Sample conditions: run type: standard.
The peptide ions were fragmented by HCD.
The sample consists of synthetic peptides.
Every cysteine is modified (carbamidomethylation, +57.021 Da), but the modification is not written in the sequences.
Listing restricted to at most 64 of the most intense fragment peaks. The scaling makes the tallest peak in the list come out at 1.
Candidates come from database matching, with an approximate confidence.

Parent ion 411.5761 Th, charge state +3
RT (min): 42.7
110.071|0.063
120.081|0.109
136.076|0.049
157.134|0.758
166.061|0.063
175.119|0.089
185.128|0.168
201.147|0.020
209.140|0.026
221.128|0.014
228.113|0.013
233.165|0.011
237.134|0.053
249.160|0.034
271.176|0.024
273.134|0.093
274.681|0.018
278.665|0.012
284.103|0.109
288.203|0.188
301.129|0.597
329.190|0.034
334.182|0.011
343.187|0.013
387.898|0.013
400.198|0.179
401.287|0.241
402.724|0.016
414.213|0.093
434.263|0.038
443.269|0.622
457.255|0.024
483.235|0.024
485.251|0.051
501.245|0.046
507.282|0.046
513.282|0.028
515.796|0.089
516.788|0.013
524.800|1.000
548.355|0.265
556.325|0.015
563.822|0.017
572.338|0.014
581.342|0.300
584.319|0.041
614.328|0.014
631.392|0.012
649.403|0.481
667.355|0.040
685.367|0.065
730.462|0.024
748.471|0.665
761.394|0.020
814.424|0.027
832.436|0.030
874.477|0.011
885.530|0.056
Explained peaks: y1+ 175.119, y2+ 288.203, y3+ 401.287, y3++ 201.147, y4+ 548.355, y4++ 274.681, y5+ 649.403, y6+ 748.471, y7+ 885.530, y7++ 443.269, y8++ 524.800, y9++ 581.342, y9+++ 387.898, b2+ 185.128, b4+ 485.251, b5+ 584.319, b6+ 685.367, b6++ 343.187, b7+ 832.436, y2-NH3+ 271.176, y5-H2O+ 631.392, y6-H2O+ 730.462, y7-H2O++ 434.263, y8-H2O++ 515.796, y9-H2O++ 572.338, b6-H2O+ 667.355, b6-H2O++ 334.182, b7-H2O+ 814.424, a2+ 157.134, a4+ 457.255, a5+ 556.325, internal HV-CO 209.140, internal HV 237.134, internal YH-CO 273.134, internal YH 301.129, internal YHV 400.198, internal LYH 414.213, internal YHVT 501.245, internal LYHV 513.282, immonium H 110.071, immonium F 120.081, immonium Y 136.076
Proposed peptide: ALYHVTFLLR
Estimated probability: 99%
Elemental formula: C60H93N15O13
Calculated monoisotopic mass: 1231.7077 Da
Matched intensity: 94%
Cleavages seen: 9 of 9
Residues the ladder does not order: none